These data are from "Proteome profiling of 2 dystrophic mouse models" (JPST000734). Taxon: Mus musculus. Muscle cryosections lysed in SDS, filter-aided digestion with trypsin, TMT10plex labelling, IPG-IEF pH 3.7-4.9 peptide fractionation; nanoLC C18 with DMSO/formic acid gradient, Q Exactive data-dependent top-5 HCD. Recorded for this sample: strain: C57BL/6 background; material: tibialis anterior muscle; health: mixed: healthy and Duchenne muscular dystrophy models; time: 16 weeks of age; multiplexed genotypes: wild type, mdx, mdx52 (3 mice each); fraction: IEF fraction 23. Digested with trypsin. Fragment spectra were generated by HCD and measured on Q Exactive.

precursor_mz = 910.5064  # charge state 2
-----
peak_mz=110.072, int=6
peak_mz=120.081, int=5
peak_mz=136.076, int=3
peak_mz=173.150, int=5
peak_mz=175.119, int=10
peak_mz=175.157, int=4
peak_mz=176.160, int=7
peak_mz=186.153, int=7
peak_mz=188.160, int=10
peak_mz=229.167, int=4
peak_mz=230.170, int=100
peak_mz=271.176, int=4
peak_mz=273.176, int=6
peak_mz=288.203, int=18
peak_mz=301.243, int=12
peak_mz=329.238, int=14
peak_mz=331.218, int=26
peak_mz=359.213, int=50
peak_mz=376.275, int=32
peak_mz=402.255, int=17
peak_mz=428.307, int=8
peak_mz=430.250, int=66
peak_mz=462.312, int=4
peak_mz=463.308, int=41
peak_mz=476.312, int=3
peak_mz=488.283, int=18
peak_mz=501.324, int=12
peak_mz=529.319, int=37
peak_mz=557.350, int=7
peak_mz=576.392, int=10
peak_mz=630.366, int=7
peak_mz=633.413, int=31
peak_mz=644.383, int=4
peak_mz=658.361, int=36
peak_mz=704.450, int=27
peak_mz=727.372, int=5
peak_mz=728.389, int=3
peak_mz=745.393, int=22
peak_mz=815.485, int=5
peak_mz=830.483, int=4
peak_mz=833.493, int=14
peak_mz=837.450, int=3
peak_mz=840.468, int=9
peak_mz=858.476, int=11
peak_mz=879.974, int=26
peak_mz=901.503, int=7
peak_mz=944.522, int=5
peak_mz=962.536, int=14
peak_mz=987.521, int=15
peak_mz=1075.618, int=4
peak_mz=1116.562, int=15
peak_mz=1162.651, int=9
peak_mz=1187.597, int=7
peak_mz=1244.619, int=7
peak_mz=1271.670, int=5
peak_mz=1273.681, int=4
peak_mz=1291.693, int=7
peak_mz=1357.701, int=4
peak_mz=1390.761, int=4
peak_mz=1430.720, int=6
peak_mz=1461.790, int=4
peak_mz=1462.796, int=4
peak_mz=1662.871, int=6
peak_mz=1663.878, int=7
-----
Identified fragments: y1 = 376.28; y2 = 463.31; y3 = 576.39; y4 = 633.41; y5 = 704.45; y6 = 833.49; y7 = 962.54; y8 = 1075.62; y9 = 1162.65; y10 = 1291.69; y11 = 1390.76; y12 = 1461.79; b1 = 359.21; b2 = 430.25; b3 = 529.32; b4 = 658.36; b5 = 745.39; b6 = 858.48; b7 = 987.52; b8 = 1116.56; b9 = 1187.60; b10 = 1244.62; b11 = 1357.70; y6-H2O = 815.49; y7-H2O = 944.52; y10-H2O = 1273.68; b6-H2O = 840.47; a1 = 331.22; a2 = 402.26; a3 = 501.32; a4 = 630.37; a6 = 830.48; p-H2O^2+ = 901.50; intact tag = 230.17; y12 13C = 1462.80
Match: (tmt)-EAVESLEEAGLSK(tmt)
Certainty: 0.99
Modifications: a TMT 6/10/11-plex tag on the N-terminus and a TMT 6/10/11-plex tag on K13 | Chemical formula: C73[13C]8H136N16[15N]2O28 | Backbone bonds with an ion: 12 of 12 | Protein: EH domain-binding protein 1-like protein 1 (Ehbp1l1, Q99MS7) | Position in protein: 1160-1172 | Taxon: Mus musculus | Stretches of unproven order: none